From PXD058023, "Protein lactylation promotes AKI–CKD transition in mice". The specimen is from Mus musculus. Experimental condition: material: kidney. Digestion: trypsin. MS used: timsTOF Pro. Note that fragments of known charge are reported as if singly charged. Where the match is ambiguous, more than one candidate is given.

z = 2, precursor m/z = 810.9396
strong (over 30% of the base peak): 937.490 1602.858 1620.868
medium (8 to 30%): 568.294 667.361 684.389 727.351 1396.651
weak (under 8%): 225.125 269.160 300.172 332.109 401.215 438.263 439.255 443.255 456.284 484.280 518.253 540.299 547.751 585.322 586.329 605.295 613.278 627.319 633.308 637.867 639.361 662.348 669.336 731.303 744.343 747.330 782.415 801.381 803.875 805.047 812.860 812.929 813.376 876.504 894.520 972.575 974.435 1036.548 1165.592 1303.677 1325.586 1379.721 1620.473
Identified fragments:
269.160	y2
727.351	y6
937.490	y8
1036.548	y9
1165.592	y10
1379.721	y11
456.284	b3
585.322	b4
684.389	b5
894.520	b7
225.125	b2-NH3
438.263	b3-H2O
439.255	b3-NH3
568.294	b4-NH3
667.361	b5-NH3
876.504	b7-H2O
1620.868	precursor
540.299	internal-K[+86.0368]EVP
669.336	internal-PIGSWQ
Shortlist:
1) QIK[+86.0368]EVPIGSWQLH | 90%
Mods: hydroxyisobutyrylation on K3 | Molecular formula: C75H117N19O21 | Calculated mass: 1619.8671 Da | Mass error: -1.5 ppm | Cleavages seen: 6 of 12 | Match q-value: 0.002 | Precursor neutral mass: 1619.865 Da | Stretches of unproven order: Q1-I2, P6-I7, G8-Q11, L12-H13